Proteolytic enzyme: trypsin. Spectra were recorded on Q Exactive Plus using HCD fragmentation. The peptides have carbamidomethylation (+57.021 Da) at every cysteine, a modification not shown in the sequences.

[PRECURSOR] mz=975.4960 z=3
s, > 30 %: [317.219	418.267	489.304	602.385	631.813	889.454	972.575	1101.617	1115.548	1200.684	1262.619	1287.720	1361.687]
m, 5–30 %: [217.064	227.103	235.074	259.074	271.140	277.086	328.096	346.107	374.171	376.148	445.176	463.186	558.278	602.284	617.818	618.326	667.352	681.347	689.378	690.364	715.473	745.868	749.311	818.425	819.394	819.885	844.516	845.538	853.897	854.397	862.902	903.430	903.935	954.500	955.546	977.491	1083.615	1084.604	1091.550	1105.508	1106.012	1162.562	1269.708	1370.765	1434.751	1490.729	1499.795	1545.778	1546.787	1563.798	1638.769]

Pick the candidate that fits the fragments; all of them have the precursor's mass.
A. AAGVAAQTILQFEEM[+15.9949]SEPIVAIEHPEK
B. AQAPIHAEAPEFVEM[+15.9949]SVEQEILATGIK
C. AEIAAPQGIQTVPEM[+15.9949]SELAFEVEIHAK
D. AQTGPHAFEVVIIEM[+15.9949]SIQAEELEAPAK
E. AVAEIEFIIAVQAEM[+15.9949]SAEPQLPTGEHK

Choice B, AQAPIHAEAPEFVEM[+15.9949]SVEQEILATGIK.

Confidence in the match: almost certain
Peak labels: 317.219 [y3], 418.267 [y4], 489.304 [y5], 602.385 [y6], 715.473 [y7], 844.516 [y8], 972.575 [y9], 1101.617 [y10], 1200.684 [y11], 1287.720 [y12], 1434.751 [y13], 1563.798 [y14], 271.140 [b3], 689.378 [b7], 889.454 [b9], 1115.548 [b11], 558.278 [b11++], 1262.619 [b12], 631.813 [b12++], 1361.687 [b13], 681.347 [b13++], 1490.729 [b14], 745.868 [b14++], 819.394 [b15++], 862.902 [b16++], 1105.508 [b20++], 955.546 [y9-NH3], 1083.615 [y10-H2O], 1269.708 [y12-H2O], 1499.795 [y14-CH4SO], 1545.778 [y14-H2O], 853.897 [b16-H2O++], 854.397 [b16-NH3++], 903.430 [b17-H2O++], 217.064 [internal M[+15.9949]S-H2O], 227.103 [internal PE], 235.074 [internal M[+15.9949]S], 259.074 [internal EM[+15.9949]-H2O], 277.086 [internal EM[+15.9949]], 374.171 [internal PEF], 463.186 [internal VEM[+15.9949]S], 602.284 [internal PEFVE], 903.935 [b17-H2O++ isotope], 1106.012 [b20++ isotope], 1546.787 [y14-H2O isotope]